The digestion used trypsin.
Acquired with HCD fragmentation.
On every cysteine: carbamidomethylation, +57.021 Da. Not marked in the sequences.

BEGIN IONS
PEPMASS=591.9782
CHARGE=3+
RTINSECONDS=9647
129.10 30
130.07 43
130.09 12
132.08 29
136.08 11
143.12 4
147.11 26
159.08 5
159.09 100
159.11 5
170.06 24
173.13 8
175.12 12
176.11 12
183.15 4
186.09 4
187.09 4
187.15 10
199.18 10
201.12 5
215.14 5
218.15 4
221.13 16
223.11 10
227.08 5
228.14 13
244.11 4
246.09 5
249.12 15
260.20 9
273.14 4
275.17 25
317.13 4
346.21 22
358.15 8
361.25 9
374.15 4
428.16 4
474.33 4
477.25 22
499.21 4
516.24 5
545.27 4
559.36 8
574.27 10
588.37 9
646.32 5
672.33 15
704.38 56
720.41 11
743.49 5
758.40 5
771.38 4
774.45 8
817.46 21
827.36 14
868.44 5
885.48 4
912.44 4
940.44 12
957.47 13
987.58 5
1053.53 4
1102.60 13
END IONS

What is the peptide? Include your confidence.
{"WGNWKDGLILNMAGAK": "99%"}

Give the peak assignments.
imm(W) (159.09), y7 (704.38), y1-H2O (129.10), y1 (147.11), y3 (275.17), y5 (477.25), y4 (346.21), y8 (817.46), b5 (672.33), b7-NH3 (827.36), b8 (957.47), internal-LN (228.14), y11 (1102.60), y1-NH3 (130.09), b8-NH3 (940.44), y6-NH3 (574.27), b3 (358.15), internal-NM (246.09), y2-NH3 (201.12), b2 (244.11), y2 (218.15), internal-NMA (317.13), internal-NMAG (374.15)

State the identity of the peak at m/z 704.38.
The peak at m/z 704.38 comes from y7, that is, the last 7 residues (LNMAGAK), charge 1+.

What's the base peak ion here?
The m/z 159.09 peak is imm(W), meaning the immonium ion of tryptophan.

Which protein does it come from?
Polyunsaturated fatty acid lipoxygenase ALOX15 (ALOX15, P16050), residues 141 to 156.